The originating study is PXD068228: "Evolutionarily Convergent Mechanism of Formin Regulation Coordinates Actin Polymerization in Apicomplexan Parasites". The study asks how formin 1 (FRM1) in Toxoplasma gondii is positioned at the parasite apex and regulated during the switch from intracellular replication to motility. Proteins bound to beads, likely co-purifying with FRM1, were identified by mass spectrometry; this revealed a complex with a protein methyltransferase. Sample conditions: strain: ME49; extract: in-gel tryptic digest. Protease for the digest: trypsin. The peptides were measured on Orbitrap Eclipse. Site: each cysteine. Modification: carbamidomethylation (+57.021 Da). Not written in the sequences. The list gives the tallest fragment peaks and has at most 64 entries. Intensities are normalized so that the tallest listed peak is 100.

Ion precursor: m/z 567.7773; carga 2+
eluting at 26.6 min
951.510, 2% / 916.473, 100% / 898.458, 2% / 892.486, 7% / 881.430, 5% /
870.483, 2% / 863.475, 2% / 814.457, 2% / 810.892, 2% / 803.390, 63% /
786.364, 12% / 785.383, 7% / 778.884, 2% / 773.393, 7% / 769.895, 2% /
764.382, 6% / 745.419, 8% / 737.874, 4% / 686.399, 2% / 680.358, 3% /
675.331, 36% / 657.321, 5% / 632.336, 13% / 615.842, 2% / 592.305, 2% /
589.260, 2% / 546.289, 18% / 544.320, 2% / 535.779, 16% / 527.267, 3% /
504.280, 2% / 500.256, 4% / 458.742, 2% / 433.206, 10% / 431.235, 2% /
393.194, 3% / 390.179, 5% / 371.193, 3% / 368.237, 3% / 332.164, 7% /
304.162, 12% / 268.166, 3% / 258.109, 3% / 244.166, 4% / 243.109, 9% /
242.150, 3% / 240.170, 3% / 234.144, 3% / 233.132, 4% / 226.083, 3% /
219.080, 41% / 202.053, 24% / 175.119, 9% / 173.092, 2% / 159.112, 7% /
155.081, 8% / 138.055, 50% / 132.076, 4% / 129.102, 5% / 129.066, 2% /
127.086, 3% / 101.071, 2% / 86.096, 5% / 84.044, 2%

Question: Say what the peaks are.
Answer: 175.12 [y1], 304.16 [y2], 433.21 [y3], 546.29 [y4], 675.33 [y5], 803.39 [y6], 916.47 [y7], 458.74 [y7(2+)], 219.08 [b2], 332.16 [b3], 589.26 [b5], 657.32 [y5-18], 785.38 [y6-18], 786.36 [y6-17], 393.19 [y6-18(2+)], 898.46 [y7-18], 155.08 [b2-64], 268.17 [b3-64], 535.78 [p-64(2+)], 242.15 [int IQ], 258.11 [int QE], 371.19 [int IQE], 84.04 [E-18 immonium], 86.10 [L/I immonium], 101.07 [Q immonium]

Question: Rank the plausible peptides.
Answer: AM[+15.9949]IQEIEER
Confidence in the match: secure, 99%
Competing matches: nothing close
Probably mixed in: SVM[+15.9949]DTVEQM[+15.9949]QHHQAAIAANR (4+, m/z 568.02): 431.24 [y4], 544.32 [y5], 686.40 [y7], 814.46 [y8], 951.51 [y9]